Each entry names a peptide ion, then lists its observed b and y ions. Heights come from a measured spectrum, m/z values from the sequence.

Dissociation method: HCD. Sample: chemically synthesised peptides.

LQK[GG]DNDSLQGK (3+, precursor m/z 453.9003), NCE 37
(147.113 46) (y_1)
(204.134 100) (y_2)
(242.150 25) (b_2)
(332.193 48) (y_3)
(445.277 40) (y_4)
(484.288 6) (b_3)
(532.309 57) (y_5)
(599.315 7) (b_4)
(647.336 30) (y_6)
(761.379 16) (y_7)
(876.406 15) (y_8)

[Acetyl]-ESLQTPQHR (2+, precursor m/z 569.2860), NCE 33
(175.119 24) (y_1)
(259.092 44) (b_2)
(269.148 5) (y_4^2)
(312.178 11) (y_2)
(319.672 3) (y_5^2)
(372.177 19) (b_3)
(383.701 4) (y_6^2)
(440.236 9) (y_3)
(482.230 3) (b_8^2)
(483.759 12) (y_8^2)
(500.235 2) (b_4)
(537.289 100) (y_4)
(601.283 4) (b_5)
(638.337 73) (y_5)
(766.395 66) (y_6)
(879.480 8) (y_7)
(963.453 2) (b_8)
(966.512 9) (y_8)

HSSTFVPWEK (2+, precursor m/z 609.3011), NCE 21
(147.113 22) (y_1)
(225.098 88) (b_2)
(276.155 15) (y_2)
(312.130 10) (b_3)
(413.178 20) (b_4)
(462.235 3) (y_3)
(559.287 100) (y_4)
(658.356 5) (y_5)
(659.315 93) (b_6)
(805.424 6) (y_6)
(906.472 17) (y_7)
(942.447 14) (b_8)
(993.504 86) (y_8)
(1071.489 27) (b_9)
(1080.536 66) (y_9)

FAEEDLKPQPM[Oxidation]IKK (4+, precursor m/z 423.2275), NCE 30
(147.113 57) (y_1)
(219.113 55) (b_2)
(254.151 1) (y_6^3)
(275.208 27) (y_2)
(286.502 5) (y_7^3)
(316.694 35) (y_5^2)
(329.200 1) (y_8^3)
(348.155 12) (b_3)
(366.895 6) (y_9^3)
(388.292 21) (y_3)
(405.237 4) (y_10^3)
(429.249 77) (y_7^2)
(477.198 5) (b_4)
(493.297 43) (y_8^2)
(514.945 3) (y_13^3)
(515.266 1) (b_13^3)
(535.327 10) (y_4)
(549.839 26) (y_9^2)
(592.225 8) (b_5)
(607.352 45) (y_10^2)
(632.380 100) (y_5)
(671.874 71) (y_11^2)
(736.395 17) (y_12^2)
(760.439 4) (y_6)
(857.491 86) (y_7)
(985.586 4) (y_8)

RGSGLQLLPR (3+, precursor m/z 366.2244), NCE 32
(175.119 26) (y_1)
(193.132 1) (y_3^2)
(272.172 54) (y_2)
(300.167 1) (b_6^2)
(301.162 3) (b_3)
(358.183 100) (b_4)
(385.256 33) (y_3)
(471.267 50) (b_5)
(498.340 63) (y_4)
(599.326 29) (b_6)
(626.398 13) (y_5)
(712.410 7) (b_7)